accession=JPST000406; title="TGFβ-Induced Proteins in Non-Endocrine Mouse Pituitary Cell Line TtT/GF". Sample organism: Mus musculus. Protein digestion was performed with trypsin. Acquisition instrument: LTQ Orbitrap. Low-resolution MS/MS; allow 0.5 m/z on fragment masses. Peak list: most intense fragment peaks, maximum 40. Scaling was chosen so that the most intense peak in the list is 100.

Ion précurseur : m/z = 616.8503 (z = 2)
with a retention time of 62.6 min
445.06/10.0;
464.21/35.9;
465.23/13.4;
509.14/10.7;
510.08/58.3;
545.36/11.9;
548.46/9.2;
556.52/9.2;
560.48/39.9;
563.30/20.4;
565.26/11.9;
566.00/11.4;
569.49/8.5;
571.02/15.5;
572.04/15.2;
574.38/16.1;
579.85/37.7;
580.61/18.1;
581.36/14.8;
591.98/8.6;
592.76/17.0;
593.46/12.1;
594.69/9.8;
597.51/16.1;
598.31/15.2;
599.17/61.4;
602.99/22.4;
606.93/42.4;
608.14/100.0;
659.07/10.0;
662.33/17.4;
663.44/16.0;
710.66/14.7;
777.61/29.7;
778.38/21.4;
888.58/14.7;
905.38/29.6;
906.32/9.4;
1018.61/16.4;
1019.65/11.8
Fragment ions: 464.21 is y4, 563.30 is y5, 662.33 is y6, 905.38 is y8, 1018.61 is y9, 510.08 is y9^2, 560.48 is y10^2, 608.14 is precursor-18^2, 465.23 is y4 isotope, 906.32 is y8 isotope, 1019.65 is y9 isotope
Plausible peptides:
1) ITLQDVVSHSK(+6) (almost certain)
Chemical formula: C47[13C]6H91N15O18 | Precursor error: -0.6 ppm | Matched intensity: 41% | Bond coverage: 6 of 10 | From protein: Ras GTPase-activating-like protein IQGAP1 (Iqgap1, Q9JKF1) | Neutral mass: 1231.686 Da